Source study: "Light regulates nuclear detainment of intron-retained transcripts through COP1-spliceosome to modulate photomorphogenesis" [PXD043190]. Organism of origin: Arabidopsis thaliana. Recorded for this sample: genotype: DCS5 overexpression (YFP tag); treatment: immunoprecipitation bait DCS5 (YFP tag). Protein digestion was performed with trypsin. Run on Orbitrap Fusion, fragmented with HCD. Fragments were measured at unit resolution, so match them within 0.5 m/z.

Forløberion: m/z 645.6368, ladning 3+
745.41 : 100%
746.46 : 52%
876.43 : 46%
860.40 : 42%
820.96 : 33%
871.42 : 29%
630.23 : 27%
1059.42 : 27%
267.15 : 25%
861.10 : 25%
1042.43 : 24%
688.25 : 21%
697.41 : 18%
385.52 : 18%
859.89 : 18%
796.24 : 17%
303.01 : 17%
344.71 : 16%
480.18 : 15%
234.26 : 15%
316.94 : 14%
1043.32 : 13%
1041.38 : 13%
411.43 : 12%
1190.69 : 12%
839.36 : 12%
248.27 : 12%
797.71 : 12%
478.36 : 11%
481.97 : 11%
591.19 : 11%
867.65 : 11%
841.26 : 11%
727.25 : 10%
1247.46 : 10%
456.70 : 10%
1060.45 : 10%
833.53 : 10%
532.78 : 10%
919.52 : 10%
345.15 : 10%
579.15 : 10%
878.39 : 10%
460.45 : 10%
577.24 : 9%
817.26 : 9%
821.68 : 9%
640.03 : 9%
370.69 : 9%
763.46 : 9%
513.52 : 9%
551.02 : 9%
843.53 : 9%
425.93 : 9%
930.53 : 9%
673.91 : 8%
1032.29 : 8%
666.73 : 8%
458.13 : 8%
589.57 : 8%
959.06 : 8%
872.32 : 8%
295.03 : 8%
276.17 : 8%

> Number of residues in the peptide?
Its length is 17 residues.

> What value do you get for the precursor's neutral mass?
1933.889 Da, obtained as 3 × (m/z − 1.00728).

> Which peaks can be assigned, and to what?
234.26 (y2) | 478.36 (y4) | 591.19 (y5) | 688.25 (y6) | 344.71 (y6^2) | 745.41 (y7) | 876.43 (y8) | 532.78 (y10^2) | 820.96 (y15^2) | 295.03 (b2) | 579.15 (b5) | 871.42 (b7) | 1059.42 (b9) | 1190.69 (b10) | 1247.46 (b11) | 267.15 (a2) | 640.03 (p-18^3) | 746.46 (y7 iso1) | 872.32 (b7 iso1) | 1060.45 (b9 iso1)

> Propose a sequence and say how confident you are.
FFARGYESTMGPIDESK
Posterior probability: 0.99